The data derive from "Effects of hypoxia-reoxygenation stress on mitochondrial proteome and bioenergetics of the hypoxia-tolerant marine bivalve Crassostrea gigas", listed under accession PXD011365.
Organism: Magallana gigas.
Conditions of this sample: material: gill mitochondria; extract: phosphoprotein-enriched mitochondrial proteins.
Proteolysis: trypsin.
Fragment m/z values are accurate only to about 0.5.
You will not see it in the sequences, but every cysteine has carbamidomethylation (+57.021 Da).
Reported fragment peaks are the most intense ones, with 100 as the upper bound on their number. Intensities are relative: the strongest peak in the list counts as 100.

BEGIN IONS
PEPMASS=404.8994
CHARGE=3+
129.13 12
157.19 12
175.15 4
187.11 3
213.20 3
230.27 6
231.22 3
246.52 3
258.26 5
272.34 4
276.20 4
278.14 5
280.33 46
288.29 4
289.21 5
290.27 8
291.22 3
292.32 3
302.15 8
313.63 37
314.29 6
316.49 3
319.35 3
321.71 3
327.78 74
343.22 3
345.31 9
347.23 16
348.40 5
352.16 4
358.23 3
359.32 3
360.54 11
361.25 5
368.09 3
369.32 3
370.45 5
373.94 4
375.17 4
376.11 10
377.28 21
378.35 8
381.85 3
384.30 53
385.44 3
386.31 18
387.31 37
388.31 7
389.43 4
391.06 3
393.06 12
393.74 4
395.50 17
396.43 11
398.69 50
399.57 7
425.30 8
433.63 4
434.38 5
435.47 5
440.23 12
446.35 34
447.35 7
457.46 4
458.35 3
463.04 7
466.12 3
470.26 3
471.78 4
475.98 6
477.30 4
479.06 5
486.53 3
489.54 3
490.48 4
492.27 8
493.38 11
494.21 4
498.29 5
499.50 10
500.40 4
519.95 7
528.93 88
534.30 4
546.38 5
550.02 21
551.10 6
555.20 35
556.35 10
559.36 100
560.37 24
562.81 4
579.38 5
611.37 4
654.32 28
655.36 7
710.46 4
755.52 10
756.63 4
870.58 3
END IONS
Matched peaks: [(129.13, "a2 or y1-18"), (157.19, "b2"), (280.33, "y5(2+)"), (327.78, "b7(2+)"), (343.22, "b4"), (347.23, "y3"), (384.30, "b8(2+)"), (440.23, "b5-18"), (446.35, "y4"), (447.35, "y4 isotope"), (528.93, "y10(2+)"), (555.20, "b6"), (556.35, "b6 isotope"), (559.36, "y5"), (560.37, "y5 isotope"), (654.32, "b7"), (655.36, "b7 isotope"), (755.52, "y7"), (756.63, "y7 isotope"), (870.58, "y8")]
Assignment: GVDADPVLVSLK
Reliability: 99%
Mods: none; Chemical formula: C54H93N13O18; Calculated monoisotopic mass: 1211.6762 Da; Backbone bonds with an ion: 7 of 11; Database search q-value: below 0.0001; Neutral mass: 1211.676 Da